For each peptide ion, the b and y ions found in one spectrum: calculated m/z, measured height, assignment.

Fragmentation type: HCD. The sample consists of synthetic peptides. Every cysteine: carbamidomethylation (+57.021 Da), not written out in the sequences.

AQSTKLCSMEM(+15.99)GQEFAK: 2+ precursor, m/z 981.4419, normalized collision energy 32
Peak: 147.113 / 41 "y1", Peak: 200.103 / 100 "b2", Peak: 218.150 / 41 "y2"
Peak: 365.218 / 40 "y3", Peak: 494.261 / 22 "y4", Peak: 629.362 / 78 "b6"
Peak: 679.341 / 48 "y6", Peak: 789.392 / 53 "b7", Peak: 826.376 / 22 "y7"
Peak: 881.894 / 59 "y15(2+)", Peak: 1173.491 / 47 "y10", Peak: 1333.522 / 21 "y11"
Peak: 1446.606 / 19 "y12"

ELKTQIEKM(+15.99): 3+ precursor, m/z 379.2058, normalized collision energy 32
Peak: 166.053 / 85 "y1", Peak: 212.099 / 3 "y3(2+)", Peak: 243.134 / 6 "b2"
Peak: 268.641 / 3 "y4(2+)", Peak: 294.148 / 99 "y2", Peak: 371.229 / 5 "b3"
Peak: 423.191 / 100 "y3", Peak: 447.242 / 7 "y7(2+)", Peak: 536.275 / 30 "y4"
Peak: 600.335 / 9 "b5", Peak: 765.381 / 8 "y6"

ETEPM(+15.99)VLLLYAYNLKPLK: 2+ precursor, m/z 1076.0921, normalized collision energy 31
Peak: 147.113 / 26 "y1", Peak: 260.197 / 16 "y2", Peak: 357.250 / 67 "y3"
Peak: 485.345 / 25 "y4", Peak: 875.535 / 18 "y7", Peak: 896.526 / 77 "y15(2+)"
Peak: 946.572 / 40 "y8", Peak: 1109.635 / 100 "y9", Peak: 1222.719 / 63 "y10"
Peak: 1335.803 / 71 "y11", Peak: 1448.888 / 62 "y12", Peak: 1547.956 / 19 "y13"

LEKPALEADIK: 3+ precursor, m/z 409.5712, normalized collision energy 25
Peak: 147.113 / 35 "y1", Peak: 243.134 / 100 "b2", Peak: 260.197 / 92 "y2"
Peak: 326.705 / 9 "b6(2+)", Peak: 375.224 / 5 "y3", Peak: 391.226 / 14 "b7(2+)"
Peak: 428.742 / 25 "y8(2+)", Peak: 446.261 / 25 "y4", Peak: 484.258 / 15 "b9(2+)"
Peak: 492.790 / 63 "y9(2+)", Peak: 539.319 / 23 "b5", Peak: 557.311 / 53 "y10(2+)"
Peak: 575.304 / 49 "y5", Peak: 652.403 / 9 "b6", Peak: 688.388 / 9 "y6"
Peak: 759.425 / 5 "y7", Peak: 781.445 / 5 "b7", Peak: 856.477 / 58 "y8"
Peak: 967.509 / 6 "b9"

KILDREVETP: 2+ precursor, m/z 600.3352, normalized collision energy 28
Peak: 116.071 / 45 "y1", Peak: 217.118 / 26 "y2", Peak: 242.186 / 5 "b2"
Peak: 346.161 / 2 "y3", Peak: 355.270 / 2 "b3", Peak: 378.224 / 1 "b6(2+)"
Peak: 427.758 / 4 "b7(2+)", Peak: 470.297 / 3 "b4", Peak: 492.280 / 19 "b8(2+)"
Peak: 542.803 / 100 "b9(2+)", Peak: 626.398 / 1 "b5", Peak: 730.373 / 5 "y6"
Peak: 755.441 / 2 "b6", Peak: 845.400 / 6 "y7", Peak: 854.509 / 7 "b7"
Peak: 958.484 / 32 "y8", Peak: 983.552 / 23 "b8", Peak: 1071.568 / 15 "y9"
Peak: 1084.600 / 23 "b9"

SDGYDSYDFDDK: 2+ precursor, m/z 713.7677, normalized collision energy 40
Peak: 147.113 / 38 "y1", Peak: 203.066 / 100 "b2", Peak: 260.088 / 52 "b3"
Peak: 262.140 / 87 "y2", Peak: 377.167 / 50 "y3", Peak: 423.151 / 4 "b4"
Peak: 524.235 / 48 "y4", Peak: 538.178 / 2 "b5", Peak: 639.262 / 32 "y5"
Peak: 802.325 / 11 "y6", Peak: 889.357 / 18 "y7", Peak: 1004.384 / 15 "y8"

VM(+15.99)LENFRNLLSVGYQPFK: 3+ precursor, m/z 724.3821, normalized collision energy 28
Peak: 147.113 / 8 "y1", Peak: 247.111 / 36 "b2", Peak: 294.181 / 2 "y2"
Peak: 360.195 / 8 "b3", Peak: 391.234 / 29 "y3", Peak: 453.729 / 2 "b7(2+)"
Peak: 489.238 / 5 "b4", Peak: 510.750 / 17 "b8(2+)", Peak: 519.293 / 4 "y4"
Peak: 567.292 / 31 "b9(2+)", Peak: 623.834 / 9 "b10(2+)", Peak: 667.350 / 7 "b11(2+)"
Peak: 682.356 / 9 "y5", Peak: 711.399 / 3 "y12(2+)", Peak: 739.377 / 37 "y6"
Peak: 784.933 / 3 "y13(2+)", Peak: 838.446 / 13 "y7", Peak: 841.954 / 17 "y14(2+)"
Peak: 906.476 / 33 "y15(2+)", Peak: 925.478 / 51 "y8", Peak: 963.018 / 100 "y16(2+)"
Peak: 1020.493 / 7 "b8", Peak: 1036.535 / 14 "y17(2+)", Peak: 1038.562 / 10 "y9"
Peak: 1133.577 / 10 "b9"